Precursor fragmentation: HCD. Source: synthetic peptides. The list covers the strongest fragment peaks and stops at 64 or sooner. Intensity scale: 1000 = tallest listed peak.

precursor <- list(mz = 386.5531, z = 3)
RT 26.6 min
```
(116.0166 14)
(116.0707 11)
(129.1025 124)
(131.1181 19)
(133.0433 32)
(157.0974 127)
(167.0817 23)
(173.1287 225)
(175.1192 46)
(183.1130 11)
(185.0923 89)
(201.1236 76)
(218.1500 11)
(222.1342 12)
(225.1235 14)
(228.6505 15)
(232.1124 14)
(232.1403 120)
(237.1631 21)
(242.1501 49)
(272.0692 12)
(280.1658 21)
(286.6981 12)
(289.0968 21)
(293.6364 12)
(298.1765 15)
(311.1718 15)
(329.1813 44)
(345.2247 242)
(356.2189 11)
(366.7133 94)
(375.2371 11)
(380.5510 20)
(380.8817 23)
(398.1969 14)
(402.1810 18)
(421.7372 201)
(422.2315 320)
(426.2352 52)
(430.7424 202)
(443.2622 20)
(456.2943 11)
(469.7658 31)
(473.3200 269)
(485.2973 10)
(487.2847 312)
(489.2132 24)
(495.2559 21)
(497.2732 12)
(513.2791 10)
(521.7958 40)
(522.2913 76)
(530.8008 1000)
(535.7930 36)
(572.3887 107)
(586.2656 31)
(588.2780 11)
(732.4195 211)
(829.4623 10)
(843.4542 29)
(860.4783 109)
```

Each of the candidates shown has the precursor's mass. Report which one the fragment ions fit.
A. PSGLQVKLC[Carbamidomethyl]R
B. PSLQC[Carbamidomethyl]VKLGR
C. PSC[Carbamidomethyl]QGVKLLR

Option: B; peptide: PSLQC[Carbamidomethyl]VKLGR. Matched b and y ions by option: 4 for A, 17 for B and 4 for C.

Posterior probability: 0.99
Marked peaks: 133.04 imm. C(cam), 157.10 a2, 167.08 b2-H2O, 173.13 int SL-CO, 175.12 y1, 183.11 int SL-H2O, 185.09 b2, 201.12 int SL, 228.65 y4-NH3++, 232.14 y2, 237.16 y4++, 242.15 int LQ, 280.17 b3-H2O, 286.70 y5++, 289.10 int QC[Carbamidomethyl], 298.18 b3, 311.17 int SLQ-H2O, 329.18 int SLQ, 345.22 y3, 366.71 y6++, 380.55 p-H2O+++, 380.88 p-NH3+++, 402.18 int LQC[Carbamidomethyl], 422.23 y7-NH3++, 426.24 b4, 430.74 y7++, 456.29 y4-NH3, 473.32 y4, 487.28 y8++, 489.21 int SLQC[Carbamidomethyl], 521.80 y9-H2O++, 522.29 y9-NH3++, 530.80 y9++, 572.39 y5, 586.27 b5, 732.42 y6, 843.45 y7-NH3, 860.48 y7